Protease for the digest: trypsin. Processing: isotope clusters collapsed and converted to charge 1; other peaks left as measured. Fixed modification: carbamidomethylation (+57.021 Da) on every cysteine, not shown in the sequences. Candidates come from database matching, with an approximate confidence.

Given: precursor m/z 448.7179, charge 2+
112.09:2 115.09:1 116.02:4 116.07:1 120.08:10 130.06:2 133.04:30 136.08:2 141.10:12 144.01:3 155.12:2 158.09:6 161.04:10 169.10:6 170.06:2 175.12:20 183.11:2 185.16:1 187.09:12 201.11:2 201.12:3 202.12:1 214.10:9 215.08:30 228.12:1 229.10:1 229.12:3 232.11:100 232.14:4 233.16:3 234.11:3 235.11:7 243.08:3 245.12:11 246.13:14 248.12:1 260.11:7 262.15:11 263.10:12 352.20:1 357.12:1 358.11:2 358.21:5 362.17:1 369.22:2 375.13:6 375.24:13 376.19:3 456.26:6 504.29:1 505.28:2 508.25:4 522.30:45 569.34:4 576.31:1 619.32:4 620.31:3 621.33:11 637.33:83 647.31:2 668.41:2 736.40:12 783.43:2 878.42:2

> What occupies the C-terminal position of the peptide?
That is arginine (R).

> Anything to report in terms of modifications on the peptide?
No, there is none to report.

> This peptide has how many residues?
7 residues in total.

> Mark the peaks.
* 175.12 = y(1)
* 262.15 = y(2)
* 375.24 = y(3)
* 522.30 = y(4)
* 637.33 = y(5)
* 736.40 = y(6)
* 260.11 = b(2)
* 375.13 = b(3)
* 158.09 = y(1)-NH3
* 245.12 = y(2)-NH3
* 358.21 = y(3)-NH3
* 504.29 = y(4)-H2O
* 505.28 = y(4)-NH3
* 619.32 = y(5)-H2O
* 620.31 = y(5)-NH3
* 357.12 = b(3)-H2O
* 133.04 = a(1)
* 232.11 = a(2)
* 183.11 = LS-H2O internal
* 201.12 = LS internal
* 235.11 = DF-CO internal
* 263.10 = DF internal
* 362.17 = VDF internal
* 376.19 = DFL internal
* 112.09 = imm(R-NH3)
* 120.08 = imm(F)

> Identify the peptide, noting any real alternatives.
CVDFLSR
Est. probability: 99%